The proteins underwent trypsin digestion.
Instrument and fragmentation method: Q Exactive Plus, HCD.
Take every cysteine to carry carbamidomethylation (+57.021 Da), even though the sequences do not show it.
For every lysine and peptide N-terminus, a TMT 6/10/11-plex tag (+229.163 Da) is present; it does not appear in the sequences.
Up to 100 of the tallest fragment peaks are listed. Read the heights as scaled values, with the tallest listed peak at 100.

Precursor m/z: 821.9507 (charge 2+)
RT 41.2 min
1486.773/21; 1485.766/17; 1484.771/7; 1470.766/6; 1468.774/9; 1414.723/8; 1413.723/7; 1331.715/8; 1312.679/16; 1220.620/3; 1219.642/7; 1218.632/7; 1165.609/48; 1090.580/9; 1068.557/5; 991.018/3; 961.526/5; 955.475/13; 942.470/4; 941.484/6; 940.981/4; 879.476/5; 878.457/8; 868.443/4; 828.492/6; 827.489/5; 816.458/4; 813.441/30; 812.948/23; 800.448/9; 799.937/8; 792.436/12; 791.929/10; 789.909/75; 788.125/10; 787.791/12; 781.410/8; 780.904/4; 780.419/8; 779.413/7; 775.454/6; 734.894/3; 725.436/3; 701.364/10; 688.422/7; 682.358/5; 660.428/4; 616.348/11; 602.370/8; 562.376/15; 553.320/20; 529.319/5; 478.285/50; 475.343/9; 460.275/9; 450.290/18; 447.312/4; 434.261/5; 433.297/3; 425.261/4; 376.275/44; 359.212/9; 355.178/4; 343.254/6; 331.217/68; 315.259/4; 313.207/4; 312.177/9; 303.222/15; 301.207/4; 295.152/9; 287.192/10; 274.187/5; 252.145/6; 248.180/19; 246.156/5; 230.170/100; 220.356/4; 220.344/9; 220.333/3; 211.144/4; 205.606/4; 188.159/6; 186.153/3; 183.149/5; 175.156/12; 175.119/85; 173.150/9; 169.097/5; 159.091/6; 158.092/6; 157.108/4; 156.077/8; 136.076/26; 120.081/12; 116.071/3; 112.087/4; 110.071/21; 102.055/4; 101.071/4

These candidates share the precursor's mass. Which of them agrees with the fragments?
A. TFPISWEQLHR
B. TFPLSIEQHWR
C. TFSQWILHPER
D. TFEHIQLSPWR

A: TFPISWEQLHR. Matched b and y ions per candidate: 20 for A, 12 for B, 7 for C and 7 for D.

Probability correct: 0.99
Peak identities: 101.071 [Q immonium], 102.055 [E immonium], 110.071 [H immonium], 112.087 [R-NH3 immonium], 120.081 [F immonium], 157.108 [y1-H2O], 158.092 [y1-NH3], 159.091 [W immonium], 175.119 [y1], 183.149 [PI-CO internal], 211.144 [PI internal], 230.170 [tag ion], 295.152 [y2-NH3], 303.222 [a1], 312.177 [y2], 331.217 [b1], 425.261 [y3], 450.290 [a2], 460.275 [b2-H2O], 478.285 [b2], 553.320 [y4], 660.428 [a4], 682.358 [y5], 688.422 [b4], 734.894 [b10++], 775.454 [b5], 812.948 [precursor-H2O++], 813.441 [precursor-NH3++], 868.443 [y6], 955.475 [y7], 961.526 [b6], 1068.557 [y8], 1090.580 [b7], 1165.609 [y9], 1218.632 [b8], 1219.642 [b8 13C], 1312.679 [y10], 1331.715 [b9], 1468.774 [b10]